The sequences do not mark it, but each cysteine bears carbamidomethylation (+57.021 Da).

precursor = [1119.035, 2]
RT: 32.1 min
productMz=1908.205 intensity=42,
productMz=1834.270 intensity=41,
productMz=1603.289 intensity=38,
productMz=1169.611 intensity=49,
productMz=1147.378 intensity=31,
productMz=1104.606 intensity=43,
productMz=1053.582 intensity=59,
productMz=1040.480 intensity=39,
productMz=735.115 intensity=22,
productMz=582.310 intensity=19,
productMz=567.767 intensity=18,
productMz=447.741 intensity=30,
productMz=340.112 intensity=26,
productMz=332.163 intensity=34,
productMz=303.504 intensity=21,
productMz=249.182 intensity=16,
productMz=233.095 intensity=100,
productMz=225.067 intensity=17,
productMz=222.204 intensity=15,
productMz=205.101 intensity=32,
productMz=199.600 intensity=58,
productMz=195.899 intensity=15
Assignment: TMVIHENEDDLGRGGHELSK
ID confidence: tentative, 60%
Lower-ranked matches: nothing close
Assignments:
| m/z | ion |
|---|---|
| 205.101 | a2 |
| 233.095 | b2 |
| 332.163 | b3 |
| 582.310 | b5 |
| 1053.582 | y10 |

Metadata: The biological source of the sample is Schistosoma mansoni. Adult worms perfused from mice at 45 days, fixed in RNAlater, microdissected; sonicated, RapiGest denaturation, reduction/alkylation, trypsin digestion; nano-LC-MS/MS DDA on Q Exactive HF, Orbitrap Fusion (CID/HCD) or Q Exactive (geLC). Experimental condition: material: esophageal fragment; time: adult, 45 days after mouse infection. Protein digestion was performed with trypsin.